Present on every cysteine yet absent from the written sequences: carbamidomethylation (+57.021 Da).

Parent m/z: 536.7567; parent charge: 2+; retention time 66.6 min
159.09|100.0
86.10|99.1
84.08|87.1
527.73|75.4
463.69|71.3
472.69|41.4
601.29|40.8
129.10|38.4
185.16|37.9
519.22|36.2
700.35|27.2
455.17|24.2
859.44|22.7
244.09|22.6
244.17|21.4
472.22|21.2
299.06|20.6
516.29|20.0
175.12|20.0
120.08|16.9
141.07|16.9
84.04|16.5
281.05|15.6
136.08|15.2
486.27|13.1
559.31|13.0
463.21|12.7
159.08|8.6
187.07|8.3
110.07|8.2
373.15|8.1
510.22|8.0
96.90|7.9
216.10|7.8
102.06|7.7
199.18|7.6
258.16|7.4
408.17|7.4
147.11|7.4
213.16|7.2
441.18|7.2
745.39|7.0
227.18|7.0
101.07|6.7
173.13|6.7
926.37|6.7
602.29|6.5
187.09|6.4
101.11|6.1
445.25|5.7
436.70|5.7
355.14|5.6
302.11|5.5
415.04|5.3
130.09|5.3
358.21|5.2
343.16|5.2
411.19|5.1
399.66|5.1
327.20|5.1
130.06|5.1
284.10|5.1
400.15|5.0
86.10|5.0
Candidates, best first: {"ADWVDQNPK": "very high"}
PTMs: none
Calculated monoisotopic mass: 1071.4985 Da
Precursor error: +0.3 ppm
Explained intensity: 36%
Cleavages seen: 7 of 8
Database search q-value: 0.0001
Neutral mass: 1071.499 Da
Fragment assignments: immonium W = 159.09 | immonium K-17 = 84.08 | y5 = 601.29 | y1-18 = 129.10 | y6 = 700.35 | y2 = 244.17 | b4 = 472.22 | immonium Q-17 = 84.04 | y4 = 486.27 | a2 = 159.08 | b2 = 187.07 | b3 = 373.15 | y1 = 147.11 | immonium Q = 101.07 | immonium K = 101.11 | b3-18 = 355.14 | y1-17 = 130.09 | y3 = 358.21 | internal-VDQ = 343.16

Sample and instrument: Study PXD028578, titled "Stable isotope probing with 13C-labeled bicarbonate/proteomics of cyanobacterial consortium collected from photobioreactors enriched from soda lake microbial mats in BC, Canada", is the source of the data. Sample conditions: organism: cyanobacterial consortium (Candidatus Phormidium alkaliphilum with heterotrophic bacteria); material: cell pellet; treatment: 13C-bicarbonate (2% 13C); setting: stirred photobioreactor, 16:8 h light:dark. The peptides come from proteins digested with trypsin. The instrument in this experiment was Q Exactive; ions were fragmented by HCD.